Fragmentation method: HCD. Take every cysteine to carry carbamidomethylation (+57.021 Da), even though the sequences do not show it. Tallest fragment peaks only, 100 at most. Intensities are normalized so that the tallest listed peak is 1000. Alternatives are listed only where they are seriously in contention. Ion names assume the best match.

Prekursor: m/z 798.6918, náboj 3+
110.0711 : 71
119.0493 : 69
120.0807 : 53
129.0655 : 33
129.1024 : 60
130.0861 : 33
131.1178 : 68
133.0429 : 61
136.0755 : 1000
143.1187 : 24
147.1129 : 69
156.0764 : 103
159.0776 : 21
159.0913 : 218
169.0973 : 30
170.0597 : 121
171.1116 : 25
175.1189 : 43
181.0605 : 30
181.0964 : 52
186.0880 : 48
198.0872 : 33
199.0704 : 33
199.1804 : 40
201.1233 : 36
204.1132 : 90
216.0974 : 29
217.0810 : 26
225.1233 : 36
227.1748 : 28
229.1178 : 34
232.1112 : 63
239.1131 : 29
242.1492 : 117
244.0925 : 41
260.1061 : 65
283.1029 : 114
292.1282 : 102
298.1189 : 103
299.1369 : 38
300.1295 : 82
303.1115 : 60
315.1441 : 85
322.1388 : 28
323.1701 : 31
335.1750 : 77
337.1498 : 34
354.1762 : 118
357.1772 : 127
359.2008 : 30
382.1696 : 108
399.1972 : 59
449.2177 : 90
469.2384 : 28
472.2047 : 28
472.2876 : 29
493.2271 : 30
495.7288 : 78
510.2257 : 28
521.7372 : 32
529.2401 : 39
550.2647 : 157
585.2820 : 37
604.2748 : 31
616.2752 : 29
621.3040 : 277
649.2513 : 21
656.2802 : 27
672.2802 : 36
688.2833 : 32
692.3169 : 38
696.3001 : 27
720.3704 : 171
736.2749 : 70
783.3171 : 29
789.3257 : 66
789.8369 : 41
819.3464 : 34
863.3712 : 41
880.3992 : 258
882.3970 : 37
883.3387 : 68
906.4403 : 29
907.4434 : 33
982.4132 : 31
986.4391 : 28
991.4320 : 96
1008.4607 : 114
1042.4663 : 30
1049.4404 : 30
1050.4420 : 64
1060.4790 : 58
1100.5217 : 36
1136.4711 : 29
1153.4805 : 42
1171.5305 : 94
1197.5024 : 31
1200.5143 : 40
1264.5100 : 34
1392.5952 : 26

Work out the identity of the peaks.
m/z 136.0755: immonium Y
m/z 621.3040: y6
m/z 880.3992: y8
m/z 720.3704: y7
m/z 550.2647: y5
m/z 357.1772: b3
m/z 242.1492: b2
m/z 1008.4607: y9
m/z 292.1282: int(YQ)
m/z 991.4320: y9-NH3
m/z 1171.5305: y10
m/z 449.2177: y4
m/z 495.7288: y9-H2O++
m/z 335.1750: y3
m/z 147.1129: y1
m/z 260.1061: int(CV)
m/z 232.1112: int(CV-CO)
m/z 133.0429: immonium C(cam)
m/z 129.1024: y1-H2O
m/z 303.1115: int(NGM)
m/z 1060.4790: b10
m/z 863.3712: y8-NH3
m/z 244.0925: int(QD)
m/z 585.2820: b5
m/z 225.1233: b2-NH3
m/z 201.1233: int(DL-CO)
m/z 229.1178: int(DL)
m/z 130.0861: y1-NH3
m/z 198.0872: int(TN-H2O)
m/z 199.0704: int(DT-H2O)
m/z 604.2748: y6-NH3
m/z 1042.4663: b10-H2O
m/z 216.0974: int(TN)
m/z 472.2047: int(QDLD)
m/z 322.1388: int(TGY)
m/z 986.4391: b9-NH3
m/z 217.0810: int(DT)
m/z 171.1116: int(VA)
m/z 143.1187: int(VA-CO)
m/z 159.0776: int(TG)

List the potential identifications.
1) IQDLDTTDTGYYQCVATNGMK - secure

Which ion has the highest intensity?
m/z 136.0755 is labelled immonium Y, which refers to the immonium ion of tyrosine.

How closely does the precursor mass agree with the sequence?
Calculation gives m/z 798.6911, hence an error of +0.9 ppm.

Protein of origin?
Tyrosine-protein kinase transmembrane receptor ROR2 (ROR2, Q01974), residues 122 to 142.

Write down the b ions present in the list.
b2, b3, b5 and b10.